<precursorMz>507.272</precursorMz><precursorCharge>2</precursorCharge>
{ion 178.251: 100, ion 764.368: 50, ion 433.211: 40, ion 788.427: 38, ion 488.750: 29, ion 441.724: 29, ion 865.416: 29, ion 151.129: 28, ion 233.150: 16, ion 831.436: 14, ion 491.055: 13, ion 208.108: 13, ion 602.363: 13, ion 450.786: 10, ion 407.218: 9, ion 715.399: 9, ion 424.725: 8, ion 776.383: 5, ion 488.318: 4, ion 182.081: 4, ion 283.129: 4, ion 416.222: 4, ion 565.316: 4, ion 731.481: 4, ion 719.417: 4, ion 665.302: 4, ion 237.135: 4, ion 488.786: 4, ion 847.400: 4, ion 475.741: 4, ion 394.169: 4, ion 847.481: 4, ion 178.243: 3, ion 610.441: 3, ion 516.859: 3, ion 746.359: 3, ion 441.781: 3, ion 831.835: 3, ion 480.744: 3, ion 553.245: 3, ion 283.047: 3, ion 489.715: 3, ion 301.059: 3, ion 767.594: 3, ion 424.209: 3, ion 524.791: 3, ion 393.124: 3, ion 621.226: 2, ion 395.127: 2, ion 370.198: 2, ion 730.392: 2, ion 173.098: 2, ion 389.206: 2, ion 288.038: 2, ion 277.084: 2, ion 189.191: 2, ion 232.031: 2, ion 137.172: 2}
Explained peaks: 233.150: y2 +TL, 488.318: y4 +RV, 602.363: y5 +N, 788.427: y7 +GE, 441.724: b8^2, 208.108: b2-18, 394.169: b4-18, 665.302: b6-17, 764.368: b7-17, 865.416: b8-17, 433.211: b8-17^2
Best match: QPGENRVTL (confident)
Modifications: none; Elemental formula: C42H72N14O15; Explained intensity: 42%; Protein match: Vacuolar protein sorting-associated protein 33A (VPS33A, Q96AX1); Position in protein: 538-546; Measured neutral mass: 1012.529 Da; Order not shown by the fragments: Q1-P2, G3-E4, R6-V7

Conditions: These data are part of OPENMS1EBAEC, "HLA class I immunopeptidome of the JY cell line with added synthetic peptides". The sample analysed here came from Homo sapiens. Conditions of this sample: strain: JY cell line. No digest: the peptides were measured without adding a protease. Fragment ions were generated by CID.